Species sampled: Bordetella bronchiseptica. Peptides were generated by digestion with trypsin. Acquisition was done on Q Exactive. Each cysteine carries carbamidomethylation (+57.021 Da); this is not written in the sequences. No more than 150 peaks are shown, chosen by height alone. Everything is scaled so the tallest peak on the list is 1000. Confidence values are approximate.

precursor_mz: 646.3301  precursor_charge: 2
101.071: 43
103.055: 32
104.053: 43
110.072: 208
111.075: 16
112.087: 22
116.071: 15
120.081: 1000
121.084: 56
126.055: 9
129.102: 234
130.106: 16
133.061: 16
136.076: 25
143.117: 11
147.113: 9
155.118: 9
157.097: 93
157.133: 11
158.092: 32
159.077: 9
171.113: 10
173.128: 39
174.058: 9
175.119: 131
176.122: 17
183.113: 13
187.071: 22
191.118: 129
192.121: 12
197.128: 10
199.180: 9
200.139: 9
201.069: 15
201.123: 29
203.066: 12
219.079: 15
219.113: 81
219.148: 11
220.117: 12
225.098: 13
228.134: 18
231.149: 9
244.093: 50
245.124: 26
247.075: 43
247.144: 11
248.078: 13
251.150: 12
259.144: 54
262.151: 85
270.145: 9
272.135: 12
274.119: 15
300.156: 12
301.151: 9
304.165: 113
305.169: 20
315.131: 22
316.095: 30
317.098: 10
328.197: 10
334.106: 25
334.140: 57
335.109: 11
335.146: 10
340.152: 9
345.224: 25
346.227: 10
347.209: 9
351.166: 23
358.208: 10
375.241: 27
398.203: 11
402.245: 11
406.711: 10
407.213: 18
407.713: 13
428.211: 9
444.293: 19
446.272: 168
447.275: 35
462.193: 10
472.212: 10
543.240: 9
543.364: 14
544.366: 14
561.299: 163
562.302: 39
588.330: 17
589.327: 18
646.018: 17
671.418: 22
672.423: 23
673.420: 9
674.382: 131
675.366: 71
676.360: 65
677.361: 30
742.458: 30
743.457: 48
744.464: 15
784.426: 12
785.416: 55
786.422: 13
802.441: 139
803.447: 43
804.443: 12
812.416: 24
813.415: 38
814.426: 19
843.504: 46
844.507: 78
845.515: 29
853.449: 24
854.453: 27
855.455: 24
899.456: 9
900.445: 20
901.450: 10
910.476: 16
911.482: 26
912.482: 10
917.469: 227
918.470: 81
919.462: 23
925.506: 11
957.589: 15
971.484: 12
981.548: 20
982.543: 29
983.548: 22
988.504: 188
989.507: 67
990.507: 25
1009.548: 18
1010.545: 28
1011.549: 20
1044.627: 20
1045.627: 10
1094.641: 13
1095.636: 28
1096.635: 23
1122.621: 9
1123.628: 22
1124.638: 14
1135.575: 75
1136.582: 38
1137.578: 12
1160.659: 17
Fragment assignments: 175.119 -> y1 +R, 262.151 -> y2 +S, 446.272 -> y4 +AI, 561.299 -> y5 +D, 674.382 -> y6 +L, 802.441 -> y7 +Q, 917.469 -> y8 +D, 988.504 -> y9 +A, 1135.575 -> y10 +F, 157.097 -> b2 +GV, 304.165 -> b3 +F, 158.092 -> y1-NH3, 245.124 -> y2-NH3, 358.208 -> y3-NH3, 784.426 -> y7-H2O, 785.416 -> y7-NH3, 899.456 -> y8-H2O, 900.445 -> y8-NH3, 971.484 -> y9-NH3, 129.102 -> a2, 159.077 -> int AD-CO, 173.128 -> int IS-CO, 183.113 -> int IS-H2O, 187.071 -> int AD, 191.118 -> int FA-CO, 201.123 -> int IS, 219.113 -> int FA, 219.148 -> int VF-CO, 244.093 -> int DQ, 247.144 -> int VF, 300.156 -> int LDA, 315.131 -> int ADQ, 334.140 -> int FAD, 428.211 -> int ADQL, 101.071 -> Q immonium, 112.087 -> R-NH3 immonium, 120.081 -> F immonium, 121.084 -> F immonium M+1, 130.106 -> a2 M+1, 176.122 -> y1 M+1, 192.121 -> int FA-CO M+1, 220.117 -> int FA M+1, 305.169 -> b3 M+1, 335.146 -> int FAD M+1, 447.275 -> y4 M+1, 562.302 -> y5 M+1, 786.422 -> y7-NH3 M+1, 803.447 -> y7 M+1, 804.443 -> y7 M+2, 901.450 -> y8-NH3 M+1, 918.470 -> y8 M+1, 989.507 -> y9 M+1, 990.507 -> y9 M+2, 1136.582 -> y10 M+1, 1137.578 -> y10 M+2
Rank 1: GVFADQLDAISR
Est. probability: 0.90
Mods: none
Theoretical neutral mass: 1290.6568 Da
Intensity explained: 66%
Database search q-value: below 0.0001
Protein match: sulfate adenylyltransferase (cysN, A0ABR4R9N5)
Observed mass: 1290.646 Da
Likely also present: GGISLRPGDGVIHSWLNR (3+), giving 228.134 -> b3, 402.245 -> y3, 812.416 -> y6, 853.449 -> b9, 910.476 -> b10, 925.506 -> y7, 1009.548 -> b11, 1122.621 -> b12